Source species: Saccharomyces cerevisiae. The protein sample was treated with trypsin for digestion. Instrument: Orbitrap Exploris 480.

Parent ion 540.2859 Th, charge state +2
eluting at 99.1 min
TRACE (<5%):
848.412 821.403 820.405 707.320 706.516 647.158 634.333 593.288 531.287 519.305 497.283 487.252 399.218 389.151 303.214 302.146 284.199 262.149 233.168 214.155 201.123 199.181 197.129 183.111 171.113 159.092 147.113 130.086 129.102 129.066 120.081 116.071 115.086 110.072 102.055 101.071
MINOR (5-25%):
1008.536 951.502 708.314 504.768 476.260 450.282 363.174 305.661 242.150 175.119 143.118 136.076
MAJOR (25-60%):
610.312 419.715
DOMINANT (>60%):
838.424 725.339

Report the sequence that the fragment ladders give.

The uncharged mass of the precursor at m/z 540.2859 (2+) is 1078.557 Da.

The y ions, taken from the C-terminus, build up from water plus a proton (19.018):
y1 175.119: +156.101 = R
y2 303.214: +128.095 = K
y3 450.282: +147.068 = F
y4 610.312: +160.030 = C(+57.02)
y5 725.339: +115.027 = D
y6 838.424: +113.085 = L/I
y7 951.502: +113.078 = L/I
y8 1008.536: +57.034 = G
Last y -> MH+ (whole peptide): 71.03 = A

b ions, from the N-terminus, starting at a proton (1.007):
b ion 129.066: +128.059 = a gap that fits Q, or A + G (order open)
b ion 242.150: +113.084 = L/I

Spectrum assigned to AGILDC[Carbamidomethyl]FKR (calc. 1078.559 Da). The mass differences alone cannot distinguish L from I.

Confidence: 0.99
Ion assignments:
m/z 101.071: a2
m/z 120.081: immonium F
m/z 129.066: b2
m/z 143.118: int. GI-28
m/z 171.113: int. GI
m/z 175.119: y1
m/z 214.155: a3
m/z 242.150: b3
m/z 284.199: int. GIL
m/z 303.214: y2
m/z 305.661: y4(2+)
m/z 363.174: y5(2+)
m/z 389.151: int. LDC[Carbamidomethyl]
m/z 419.715: y6(2+)
m/z 450.282: y3
m/z 476.260: y7(2+)
m/z 504.768: y8(2+)
m/z 531.287: precursor-18(2+)
m/z 593.288: y4-17
m/z 610.312: y4
m/z 708.314: y5-17
m/z 725.339: y5
m/z 821.403: y6-17
m/z 838.424: y6
m/z 951.502: y7
m/z 1008.536: y8